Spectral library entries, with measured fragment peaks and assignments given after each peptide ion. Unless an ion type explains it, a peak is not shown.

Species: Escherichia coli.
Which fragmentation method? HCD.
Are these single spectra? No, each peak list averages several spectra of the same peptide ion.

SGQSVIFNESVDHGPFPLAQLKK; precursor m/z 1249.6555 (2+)
<peaks>
mz=242.186; I=128; ion=internal LK
mz=273.120; I=297; ion=b3
mz=275.207; I=296; ion=y2
mz=342.141; I=277; ion=b4-H2O
mz=360.151; I=260; ion=b4
mz=388.292; I=207; ion=y3
mz=410.241; I=102; ion=internal PLAQ
mz=431.225; I=170; ion=a5
mz=441.209; I=638; ion=b5-H2O
mz=459.219; I=375; ion=b5
mz=516.351; I=197; ion=y4
mz=554.296; I=196; ion=b6-H2O
mz=572.305; I=268; ion=b6
mz=587.388; I=279; ion=y5
mz=719.370; I=109; ion=b7
mz=797.526; I=525; ion=y7
mz=890.469; I=103; ion=y16 2+
mz=962.458; I=153; ion=b9
mz=964.010; I=279; ion=y17 2+
mz=1020.551; I=278; ion=y18 2+
mz=1041.654; I=227; ion=y9
mz=1098.669; I=750; ion=y10
mz=1113.589; I=167; ion=y20 2+
mz=1235.733; I=857; ion=y11
mz=1240.649; I=604; ion=p-H2O 2+
mz=1241.145; I=1000; ion=p-NH3 2+
mz=1263.588; I=170; ion=b12
mz=1350.757; I=329; ion=y12
mz=1372.645; I=103; ion=a13
mz=1400.642; I=299; ion=b13
mz=1457.664; I=170; ion=b14
mz=1536.853; I=325; ion=y14
mz=1665.883; I=193; ion=y15
mz=1701.778; I=273; ion=b16
mz=1779.949; I=312; ion=y16
mz=1780.929; I=357; ion=y16 isotope
mz=1781.904; I=169; ion=y16 2nd isotope
mz=1911.934; I=176; ion=b18
mz=1927.020; I=456; ion=y17
mz=1982.944; I=130; ion=b19
mz=2040.095; I=238; ion=y18
mz=2111.009; I=123; ion=b20
mz=2224.095; I=102; ion=b21
</peaks>
Certainty: near certain

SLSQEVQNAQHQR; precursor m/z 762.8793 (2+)
<peaks>
mz=110.071; I=129; ion=immonium H
mz=173.128; I=1000; ion=a2
mz=175.119; I=458; ion=y1
mz=198.088; I=70; ion=internal SQ-H2O
mz=201.123; I=658; ion=b2
mz=216.098; I=460; ion=internal SQ
mz=228.135; I=55; ion=internal VQ
mz=258.109; I=141; ion=internal QE
mz=270.145; I=76; ion=b3-H2O
mz=286.151; I=79; ion=y2-NH3
mz=288.155; I=99; ion=b3
mz=303.177; I=296; ion=y2
mz=345.140; I=324; ion=internal SQE
mz=398.205; I=107; ion=b4-H2O
mz=399.190; I=39; ion=b4-NH3
mz=416.215; I=76; ion=b4
mz=440.237; I=376; ion=y3
mz=444.210; I=62; ion=internal SQEV
mz=527.247; I=82; ion=b5-H2O
mz=528.235; I=49; ion=b5-NH3
mz=545.257; I=155; ion=b5
mz=568.295; I=230; ion=y4
mz=610.299; I=56; ion=y10-H2O 2+
mz=610.795; I=93; ion=y10-NH3 2+
mz=639.332; I=297; ion=y5
mz=662.821; I=257; ion=y11 2+
mz=736.351; I=95; ion=y6-NH3
mz=753.375; I=500; ion=y6
mz=864.408; I=197; ion=y7-NH3
mz=881.433; I=810; ion=y7
mz=963.477; I=92; ion=y8-NH3
mz=980.501; I=602; ion=y8
mz=1092.521; I=96; ion=y9-NH3
mz=1109.544; I=448; ion=y9
mz=1237.602; I=114; ion=y10
mz=1307.613; I=61; ion=y11-NH3
mz=1324.633; I=221; ion=y11
</peaks>
Certainty: near certain

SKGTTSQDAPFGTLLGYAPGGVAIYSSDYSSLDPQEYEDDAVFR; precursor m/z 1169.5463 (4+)
<peaks>
mz=136.076; I=288; ion=immonium Y
mz=175.119; I=155; ion=y1
mz=311.171; I=146; ion=internal PGGV
mz=322.188; I=262; ion=y2
mz=355.161; I=144; ion=internal PQE
mz=421.257; I=103; ion=y3
mz=470.189; I=50; ion=internal DPQE
mz=492.293; I=211; ion=y4
mz=495.293; I=172; ion=internal PGGVAI
mz=607.321; I=176; ion=y5
mz=629.367; I=62; ion=internal PFGTLL
mz=630.797; I=81; ion=b13-H2O 2+
mz=639.802; I=59; ion=b13 2+
mz=676.297; I=89; ion=y11-NH3 2+
mz=684.807; I=498; ion=y11 2+
mz=687.338; I=62; ion=b14-H2O 2+
mz=696.346; I=55; ion=b14 2+
mz=722.346; I=153; ion=y6
mz=781.398; I=57; ion=b16 2+
mz=805.368; I=72; ion=b8
mz=851.389; I=203; ion=y7
mz=876.405; I=210; ion=b9
mz=898.448; I=62; ion=b18 2+
mz=1014.453; I=379; ion=y8
mz=1120.529; I=59; ion=b11
mz=1143.495; I=234; ion=y9
mz=1271.554; I=72; ion=y10
mz=1278.595; I=53; ion=b13
mz=1368.607; I=1000; ion=y11
mz=1391.681; I=61; ion=b14
mz=1440.649; I=67; ion=y26 2+
mz=1483.636; I=365; ion=y12
mz=1504.764; I=73; ion=b15
mz=1596.722; I=63; ion=y13
mz=1683.751; I=51; ion=y14
mz=1724.854; I=70; ion=b17
mz=1770.790; I=59; ion=y15
mz=1795.891; I=157; ion=b18
</peaks>
Certainty: near certain

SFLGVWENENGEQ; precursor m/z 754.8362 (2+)
<peaks>
mz=207.113; I=769; ion=a2
mz=235.107; I=1000; ion=b2
mz=258.109; I=247; ion=y2-H2O
mz=348.191; I=176; ion=b3
mz=387.201; I=382; ion=b4-H2O
mz=405.215; I=550; ion=b4
mz=476.288; I=371; ion=a5
mz=504.284; I=293; ion=b5
mz=690.265; I=194; ion=y6
mz=690.367; I=152; ion=b6
mz=987.377; I=153; ion=y8-H2O
mz=988.370; I=186; ion=y8-NH3
mz=1005.392; I=154; ion=y8
</peaks>
Certainty: near certain